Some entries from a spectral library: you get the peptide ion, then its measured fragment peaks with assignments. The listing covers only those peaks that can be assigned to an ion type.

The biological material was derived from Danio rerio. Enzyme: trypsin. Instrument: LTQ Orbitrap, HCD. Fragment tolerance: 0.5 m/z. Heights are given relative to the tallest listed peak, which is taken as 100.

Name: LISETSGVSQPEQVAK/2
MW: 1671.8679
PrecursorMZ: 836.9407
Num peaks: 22
129.0 7 y1-H2O
147.2 14 y1
199.2 67 a2
218.2 25 y2
227.2 21 b2
296.2 12 b3-H2O
300.2 10 y3-NH3
544.3 15 b5
671.4 100 y6
672.3 20 y6 isotope
886.5 92 y8
887.5 27 y8 isotope
985.5 32 y9
1002.4 9 b10
1042.5 37 y10
1043.5 18 y10 isotope
1129.6 65 y11
1130.7 15 y11 isotope
1230.7 42 y12
1231.6 20 y12 isotope
1446.7 45 y14
1447.7 33 y14 isotope
Certainty: very high, 99%

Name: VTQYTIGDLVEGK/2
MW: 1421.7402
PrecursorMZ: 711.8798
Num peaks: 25
129.2 22 y1-H2O
136.2 23 immonium Y
147.1 19 y1
173.2 24 a2
183.2 35 b2-H2O
187.2 17 y2-NH3
201.2 24 b2
204.2 26 y2
311.2 56 b3-H2O
333.3 33 y3
432.2 13 y4
492.4 13 b4
603.0 55 y11-H2O++
660.3 22 y6
703.1 31 parent-H2O++
717.4 90 y7
830.5 36 y8
831.4 19 y8 isotope
931.5 100 y9
932.5 30 y9 isotope
1076.6 13 y10-H2O
1094.6 90 y10
1095.5 37 y10 isotope
1222.7 29 y11
1223.5 10 y11 isotope
Certainty: very high, 99%

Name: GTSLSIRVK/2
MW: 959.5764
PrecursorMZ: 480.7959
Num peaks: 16
129.1 32 y1-H2O
131.1 20 a2
159.0 19 b2
228.0 42 b3-H2O
246.1 15 y2 or b3
331.2 9 a4
402.3 10 y3
515.3 21 y4
585.4 18 y5-NH3
602.4 100 y5
603.4 26 y5 isotope
715.5 34 y6
716.5 16 y6 isotope
802.5 52 y7
803.6 17 y7 isotope
903.5 1 y8
Certainty: very high, 99%